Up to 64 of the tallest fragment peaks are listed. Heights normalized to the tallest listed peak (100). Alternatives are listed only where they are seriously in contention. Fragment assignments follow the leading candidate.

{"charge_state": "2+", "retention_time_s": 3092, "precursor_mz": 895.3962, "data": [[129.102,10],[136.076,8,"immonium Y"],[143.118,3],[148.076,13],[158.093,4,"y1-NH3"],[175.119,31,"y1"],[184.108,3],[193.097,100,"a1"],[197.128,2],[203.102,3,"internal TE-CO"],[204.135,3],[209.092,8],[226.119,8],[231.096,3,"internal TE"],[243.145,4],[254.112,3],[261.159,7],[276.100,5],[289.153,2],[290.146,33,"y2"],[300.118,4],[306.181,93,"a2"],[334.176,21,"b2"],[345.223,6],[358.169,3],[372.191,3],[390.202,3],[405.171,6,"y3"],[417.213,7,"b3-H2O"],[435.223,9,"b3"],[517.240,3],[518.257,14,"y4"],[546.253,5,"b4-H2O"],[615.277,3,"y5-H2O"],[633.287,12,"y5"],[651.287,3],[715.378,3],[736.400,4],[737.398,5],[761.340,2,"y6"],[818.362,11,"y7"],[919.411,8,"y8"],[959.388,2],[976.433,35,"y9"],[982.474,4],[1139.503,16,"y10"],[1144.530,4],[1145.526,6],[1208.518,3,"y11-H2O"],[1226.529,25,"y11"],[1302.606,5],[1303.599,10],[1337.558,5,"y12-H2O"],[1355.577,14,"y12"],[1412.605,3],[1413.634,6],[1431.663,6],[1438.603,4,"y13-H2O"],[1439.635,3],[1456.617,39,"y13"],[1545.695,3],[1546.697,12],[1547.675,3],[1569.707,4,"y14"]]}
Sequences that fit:
- (cam)-YLTESYGTGQDIDDR (confidence 80%)

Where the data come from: In terms of species, the sample is from Homo sapiens. Proteins were cut into peptides with trypsin. Fragmentation by HCD; spectra measured on Q Exactive HF.